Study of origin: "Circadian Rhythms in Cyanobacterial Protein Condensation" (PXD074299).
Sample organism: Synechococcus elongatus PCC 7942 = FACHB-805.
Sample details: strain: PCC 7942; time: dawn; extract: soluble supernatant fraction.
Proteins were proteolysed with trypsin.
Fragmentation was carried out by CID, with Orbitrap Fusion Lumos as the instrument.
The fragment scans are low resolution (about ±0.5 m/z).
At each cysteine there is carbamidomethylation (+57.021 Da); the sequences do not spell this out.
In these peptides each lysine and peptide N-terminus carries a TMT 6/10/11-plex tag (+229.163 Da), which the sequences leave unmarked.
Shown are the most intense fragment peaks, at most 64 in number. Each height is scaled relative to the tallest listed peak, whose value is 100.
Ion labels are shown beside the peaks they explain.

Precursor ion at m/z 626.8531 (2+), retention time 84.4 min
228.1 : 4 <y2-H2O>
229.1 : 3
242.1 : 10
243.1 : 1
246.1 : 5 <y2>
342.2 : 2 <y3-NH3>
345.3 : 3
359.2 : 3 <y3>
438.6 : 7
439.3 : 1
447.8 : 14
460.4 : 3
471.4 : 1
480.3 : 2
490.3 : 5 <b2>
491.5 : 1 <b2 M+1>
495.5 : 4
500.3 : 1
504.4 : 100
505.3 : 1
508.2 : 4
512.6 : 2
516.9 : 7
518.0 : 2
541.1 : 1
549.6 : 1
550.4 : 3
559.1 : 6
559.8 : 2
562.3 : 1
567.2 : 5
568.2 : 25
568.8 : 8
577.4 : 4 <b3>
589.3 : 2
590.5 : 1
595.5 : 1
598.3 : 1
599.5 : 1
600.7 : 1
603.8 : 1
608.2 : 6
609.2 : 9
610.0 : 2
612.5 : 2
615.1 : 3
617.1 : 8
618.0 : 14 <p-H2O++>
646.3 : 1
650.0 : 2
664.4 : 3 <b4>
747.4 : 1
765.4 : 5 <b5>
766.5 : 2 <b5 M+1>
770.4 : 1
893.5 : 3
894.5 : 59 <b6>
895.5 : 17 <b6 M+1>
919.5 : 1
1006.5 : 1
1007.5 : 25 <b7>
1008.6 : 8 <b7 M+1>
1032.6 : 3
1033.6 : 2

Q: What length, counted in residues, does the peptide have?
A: A total of 9 residues.

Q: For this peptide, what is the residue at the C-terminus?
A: Valine [V].

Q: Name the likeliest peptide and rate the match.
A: FLSSTELQV - secure, 99%

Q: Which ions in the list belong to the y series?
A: y2 and y3.

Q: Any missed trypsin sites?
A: None were missed.

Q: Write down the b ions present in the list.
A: b2, b3, b4, b5, b6 and b7.